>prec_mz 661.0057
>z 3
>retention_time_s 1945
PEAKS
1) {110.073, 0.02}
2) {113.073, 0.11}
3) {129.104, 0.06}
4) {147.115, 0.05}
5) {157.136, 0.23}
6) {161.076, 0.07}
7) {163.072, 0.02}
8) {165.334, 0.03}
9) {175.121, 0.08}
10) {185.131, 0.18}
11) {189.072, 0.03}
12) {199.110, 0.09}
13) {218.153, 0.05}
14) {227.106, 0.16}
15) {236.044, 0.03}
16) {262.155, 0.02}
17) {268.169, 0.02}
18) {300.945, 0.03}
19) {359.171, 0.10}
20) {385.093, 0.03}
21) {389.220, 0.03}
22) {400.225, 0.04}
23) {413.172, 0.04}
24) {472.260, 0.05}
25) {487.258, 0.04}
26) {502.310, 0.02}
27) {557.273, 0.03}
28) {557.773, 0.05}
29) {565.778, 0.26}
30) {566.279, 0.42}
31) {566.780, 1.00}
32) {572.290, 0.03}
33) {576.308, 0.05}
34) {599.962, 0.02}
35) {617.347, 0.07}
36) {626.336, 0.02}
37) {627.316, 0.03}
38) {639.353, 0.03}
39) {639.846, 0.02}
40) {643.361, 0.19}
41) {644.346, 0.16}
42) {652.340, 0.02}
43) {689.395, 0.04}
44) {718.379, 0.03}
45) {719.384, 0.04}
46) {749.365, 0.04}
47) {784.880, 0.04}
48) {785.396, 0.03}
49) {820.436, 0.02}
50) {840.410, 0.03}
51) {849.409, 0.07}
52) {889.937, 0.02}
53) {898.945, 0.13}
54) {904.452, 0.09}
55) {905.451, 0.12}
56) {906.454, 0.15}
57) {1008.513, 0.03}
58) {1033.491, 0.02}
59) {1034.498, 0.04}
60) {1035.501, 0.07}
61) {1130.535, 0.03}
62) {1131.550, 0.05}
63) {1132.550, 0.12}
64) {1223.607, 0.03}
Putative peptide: ALVEAHHSQTSMLTQEAK
Estimated confidence: 99%
Also possible: none close
Modifications: none
Molecular formula: C83H137N25O29S
Peak assignments: 110.07 [immonium H], 129.10 [y1-H2O], 147.12 [y1], 157.14 [a2], 185.13 [b2], 218.15 [y2], 487.26 [b9(2+)], 572.29 [b11-H2O(2+)], 576.31 [y5], 689.40 [y6], 749.37 [y13(2+)], 784.88 [y14(2+)], 820.44 [y7], 840.41 [y15-H2O(2+)], 849.41 [y15(2+)], 889.94 [y16-H2O(2+)], 898.95 [y16(2+)], 1008.51 [y9], 1223.61 [y11]
Another precursor seems to contribute: GMPEGESELGGQK, charge 2, m/z 659.81; its peaks: 189.07 [b2], 389.22 [y4], 718.38 [y7], 904.45 [y9], 1033.49 [y10]

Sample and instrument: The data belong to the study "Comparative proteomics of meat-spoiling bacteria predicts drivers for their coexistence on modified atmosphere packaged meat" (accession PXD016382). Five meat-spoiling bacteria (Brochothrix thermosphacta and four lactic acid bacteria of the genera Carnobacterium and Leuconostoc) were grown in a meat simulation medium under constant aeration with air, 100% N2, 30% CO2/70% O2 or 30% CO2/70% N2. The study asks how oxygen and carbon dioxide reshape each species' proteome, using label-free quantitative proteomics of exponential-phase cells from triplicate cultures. Cleavage enzyme: trypsin. Which instrument and fragmentation? Q Exactive HF-X and HCD.